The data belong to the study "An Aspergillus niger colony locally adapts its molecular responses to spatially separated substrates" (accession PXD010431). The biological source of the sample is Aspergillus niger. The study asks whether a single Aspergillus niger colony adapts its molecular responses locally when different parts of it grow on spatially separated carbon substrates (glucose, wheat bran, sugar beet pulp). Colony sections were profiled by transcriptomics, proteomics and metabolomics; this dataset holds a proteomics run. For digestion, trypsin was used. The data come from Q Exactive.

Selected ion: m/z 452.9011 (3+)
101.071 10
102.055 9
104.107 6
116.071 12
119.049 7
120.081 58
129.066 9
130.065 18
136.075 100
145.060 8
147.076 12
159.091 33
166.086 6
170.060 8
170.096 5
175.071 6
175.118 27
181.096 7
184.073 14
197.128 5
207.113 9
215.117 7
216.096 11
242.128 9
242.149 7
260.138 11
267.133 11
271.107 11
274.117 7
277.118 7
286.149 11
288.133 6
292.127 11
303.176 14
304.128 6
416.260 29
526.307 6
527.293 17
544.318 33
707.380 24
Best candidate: SSFSGALYQLQR (confidence 99%)
Modified residues: none; Mass error: -1.4 ppm; Matched intensity: 66%; Bonds covered: 6 of 11; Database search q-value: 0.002; Observed mass: 1355.681 Da; Cleavage: one end was not made by the enzyme; Order not shown by the fragments: F3-L7
Identified fragments: {"y1": 175.118, "y2": 303.176, "y3": 416.260, "y4": 544.318, "y5": 707.380, "b2": 175.071, "y2-NH3": 286.149, "y4-H2O": 526.307, "y4-NH3": 527.293, "b3-H2O": 304.128, "a2": 147.076, "GA internal": 129.066, "SG internal": 145.060, "SGA internal": 216.096, "QL internal": 242.149, "YQ internal": 292.127, "imm(Q)": 101.071, "imm(F)": 120.081, "imm(Y)": 136.075}